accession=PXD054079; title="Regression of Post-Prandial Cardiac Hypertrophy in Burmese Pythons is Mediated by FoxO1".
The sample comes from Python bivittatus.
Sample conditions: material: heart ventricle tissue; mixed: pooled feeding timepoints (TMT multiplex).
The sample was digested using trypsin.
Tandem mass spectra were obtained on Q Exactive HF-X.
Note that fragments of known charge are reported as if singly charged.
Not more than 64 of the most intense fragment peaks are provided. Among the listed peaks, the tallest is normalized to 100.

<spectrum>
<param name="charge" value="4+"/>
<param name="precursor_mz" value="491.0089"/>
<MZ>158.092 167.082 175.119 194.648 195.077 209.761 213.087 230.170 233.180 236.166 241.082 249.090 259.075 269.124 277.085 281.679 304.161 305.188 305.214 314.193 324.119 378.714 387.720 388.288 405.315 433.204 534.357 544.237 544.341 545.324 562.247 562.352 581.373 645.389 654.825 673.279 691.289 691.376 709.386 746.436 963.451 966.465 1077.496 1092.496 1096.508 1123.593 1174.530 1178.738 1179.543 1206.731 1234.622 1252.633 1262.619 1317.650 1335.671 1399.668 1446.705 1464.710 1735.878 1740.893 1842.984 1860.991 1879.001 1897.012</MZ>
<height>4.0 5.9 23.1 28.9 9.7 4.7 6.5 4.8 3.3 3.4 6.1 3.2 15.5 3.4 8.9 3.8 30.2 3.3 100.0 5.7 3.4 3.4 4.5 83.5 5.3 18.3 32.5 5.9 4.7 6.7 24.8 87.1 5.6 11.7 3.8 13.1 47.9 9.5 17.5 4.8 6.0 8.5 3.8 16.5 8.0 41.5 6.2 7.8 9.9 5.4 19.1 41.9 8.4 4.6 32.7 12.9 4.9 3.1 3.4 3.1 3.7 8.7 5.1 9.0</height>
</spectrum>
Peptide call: K(+304.21)EM(+15.99)EK(+304.21)EEEER [75%] or (+304.21)-KEM(+15.99)EK(+304.21)EEEER [25%]
The fragments leave the site open.
Peak identities under the best match:
y1	175.12
y2	304.16
y3	433.20
y4	562.25
y5	691.29
y6	1123.59
y7	1252.63
y8	1399.67
b2	562.35
b2++	281.68
b3	709.39
y1-NH3	158.09
y4-H2O	544.24
y5-H2O	673.28
y7-H2O	1234.62
y8-CH4SO	1335.67
y9-CH4SO	1464.71
b2-H2O	544.34
b2-NH3	545.32
b3-CH4SO	645.39
b3-H2O	691.38
b5-CH4SO	1206.73
a1	405.32
a2	534.36
int. EM(+15.99)-CO	249.09
int. EM(+15.99)-H2O	259.08
int. EM(+15.99)	277.09
intact tag	305.21